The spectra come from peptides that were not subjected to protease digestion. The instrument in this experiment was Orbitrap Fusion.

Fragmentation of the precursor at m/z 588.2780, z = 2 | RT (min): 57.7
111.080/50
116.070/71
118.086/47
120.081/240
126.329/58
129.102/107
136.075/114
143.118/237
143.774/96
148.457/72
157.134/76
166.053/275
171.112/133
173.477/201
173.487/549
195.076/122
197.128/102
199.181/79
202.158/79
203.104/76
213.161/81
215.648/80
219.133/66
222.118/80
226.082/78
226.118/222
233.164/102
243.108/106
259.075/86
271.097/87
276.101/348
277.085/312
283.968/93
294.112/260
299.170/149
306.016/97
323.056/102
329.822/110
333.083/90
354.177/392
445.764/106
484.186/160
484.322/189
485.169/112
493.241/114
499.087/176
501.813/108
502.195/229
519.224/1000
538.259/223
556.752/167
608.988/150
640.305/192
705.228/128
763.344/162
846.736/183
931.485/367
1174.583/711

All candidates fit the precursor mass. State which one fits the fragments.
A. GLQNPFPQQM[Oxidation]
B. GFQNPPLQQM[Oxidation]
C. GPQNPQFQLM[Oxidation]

GLQNPFPQQM[Oxidation], labeled A. Number of matched b and y ions: 6 for A, 2 for B and 1 for C.

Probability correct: 0.99
Interpreted peaks: F immonium = 120.081 | a2 = 143.118 | y1 = 166.053 | b2 = 171.112 | y2-H2O = 276.101 | y2-NH3 = 277.085 | y2 = 294.112 | b3 = 299.170 | PQQ internal = 354.177 | b5-NH3 = 493.241 | y4-NH3 = 502.195 | y4 = 519.224 | b6-NH3 = 640.305 | y6 = 763.344